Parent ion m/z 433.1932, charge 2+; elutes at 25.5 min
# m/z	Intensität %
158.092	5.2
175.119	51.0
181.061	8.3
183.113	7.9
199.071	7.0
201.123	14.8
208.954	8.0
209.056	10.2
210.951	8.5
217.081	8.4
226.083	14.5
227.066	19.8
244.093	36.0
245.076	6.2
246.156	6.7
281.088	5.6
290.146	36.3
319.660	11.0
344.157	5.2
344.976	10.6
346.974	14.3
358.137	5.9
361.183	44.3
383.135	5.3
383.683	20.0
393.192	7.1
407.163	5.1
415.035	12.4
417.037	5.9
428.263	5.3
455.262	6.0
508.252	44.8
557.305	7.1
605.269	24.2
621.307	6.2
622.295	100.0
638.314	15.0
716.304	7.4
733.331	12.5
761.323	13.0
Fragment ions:
158.092 → y1-17
175.119 → y1
226.083 → b2-18
227.066 → b2-17
244.093 → b2
290.146 → y2
344.157 → y3-17
358.137 → b3
361.183 → y3
508.252 → y4
605.269 → y5-17
622.295 → y5
733.331 → y6-17
Best match: DQNFADR, 99%
Modified residues: none; Molecular formula: C35H52N12O14; Calculated monoisotopic mass: 864.3726 Da; Explained intensity: 62%; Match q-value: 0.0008; Protein: Superoxide dismutase [Fe] (sodB, O67470); Organism: Aquifex aeolicus; Precursor neutral mass: 864.372 Da; Termini: one end was not made by the enzyme

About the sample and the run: Sample from Aquifex aeolicus. Conditions of this sample: strain: VF5; material: cells; medium: SME mineral medium with thiosulfate under H2/CO2; time: late exponential phase; extract: total protein extract (5% SDS), S-Trap digestion. The peptides result from digestion with trypsin. Fragmentation: HCD; instrument: Q Exactive.